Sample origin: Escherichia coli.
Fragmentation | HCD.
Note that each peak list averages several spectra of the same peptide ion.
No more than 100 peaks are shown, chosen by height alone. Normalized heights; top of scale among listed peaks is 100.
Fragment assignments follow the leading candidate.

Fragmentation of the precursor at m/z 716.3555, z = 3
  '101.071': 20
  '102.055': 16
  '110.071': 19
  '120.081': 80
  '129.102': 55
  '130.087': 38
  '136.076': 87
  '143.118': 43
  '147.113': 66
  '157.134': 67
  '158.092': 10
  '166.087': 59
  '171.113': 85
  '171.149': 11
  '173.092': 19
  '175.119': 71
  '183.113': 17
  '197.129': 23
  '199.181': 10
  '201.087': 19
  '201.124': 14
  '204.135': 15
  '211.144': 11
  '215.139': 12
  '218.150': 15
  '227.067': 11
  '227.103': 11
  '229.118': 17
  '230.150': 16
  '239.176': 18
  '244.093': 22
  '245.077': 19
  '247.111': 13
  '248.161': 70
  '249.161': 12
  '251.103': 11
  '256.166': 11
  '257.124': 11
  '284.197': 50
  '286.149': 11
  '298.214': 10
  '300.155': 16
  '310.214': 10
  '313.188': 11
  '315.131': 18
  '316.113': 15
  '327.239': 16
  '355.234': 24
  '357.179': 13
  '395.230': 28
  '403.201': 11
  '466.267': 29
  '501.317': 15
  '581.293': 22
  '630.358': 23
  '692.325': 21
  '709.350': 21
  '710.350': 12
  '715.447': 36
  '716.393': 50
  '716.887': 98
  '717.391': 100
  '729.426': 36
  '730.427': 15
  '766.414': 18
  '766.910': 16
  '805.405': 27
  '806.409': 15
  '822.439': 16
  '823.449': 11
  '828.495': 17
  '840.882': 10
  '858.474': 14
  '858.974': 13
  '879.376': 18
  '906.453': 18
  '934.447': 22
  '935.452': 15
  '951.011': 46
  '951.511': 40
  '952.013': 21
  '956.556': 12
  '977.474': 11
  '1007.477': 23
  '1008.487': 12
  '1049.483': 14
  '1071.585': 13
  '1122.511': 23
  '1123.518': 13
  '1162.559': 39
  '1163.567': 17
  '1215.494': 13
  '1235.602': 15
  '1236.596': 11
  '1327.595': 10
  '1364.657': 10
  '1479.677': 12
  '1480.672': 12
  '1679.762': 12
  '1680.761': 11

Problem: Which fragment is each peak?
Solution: 147.113 (y1); 248.161 (y2); 395.230 (y3); 466.267 (y4); 581.293 (y5); 709.350 (y6); 822.439 (y7); 1479.677 (y12); 1679.762 (y14); 171.113 (b2); 284.197 (b3); 355.234 (b4); 805.405 (b8); 934.447 (b9); 1162.559 (b11); 129.102 (y1-H2O); 130.087 (y1-NH3); 230.150 (y2-H2O); 692.325 (y6-NH3); 143.118 (a2); 327.239 (a4); 906.453 (a9); 256.166 (internal-ALA); 298.214 (internal-LAL); 315.131 (internal-QDA); 357.179 (internal-LQD); 101.071 (Q immonium); 102.055 (E immonium); 120.081 (F immonium); 136.076 (Y immonium); 249.161 (y2 isotope); 710.350 (y6 isotope); 806.409 (b8 isotope); 823.449 (y7 isotope); 935.452 (b9 isotope); 1163.567 (b11 isotope); 1480.672 (y12 isotope); 1680.761 (y14 isotope)

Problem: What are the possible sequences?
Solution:
1. LGLALAEDEIDYLQDAFTK plus a sodium ion in place of a proton (+21.982 Da), site not determined: confident, 99%

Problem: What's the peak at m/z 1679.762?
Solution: m/z 1679.762 is y14: the last 14 residues (AEDEIDYLQDAFTK), charge 1+.

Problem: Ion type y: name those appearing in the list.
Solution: y1, y2, y3, y4, y5, y6, y7, y12 and y14.

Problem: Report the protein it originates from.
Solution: Phosphoribosylformylglycinamidine synthase (purL, P15254), residues 178 to 196.

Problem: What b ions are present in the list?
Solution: b2, b3, b4, b8, b9 and b11.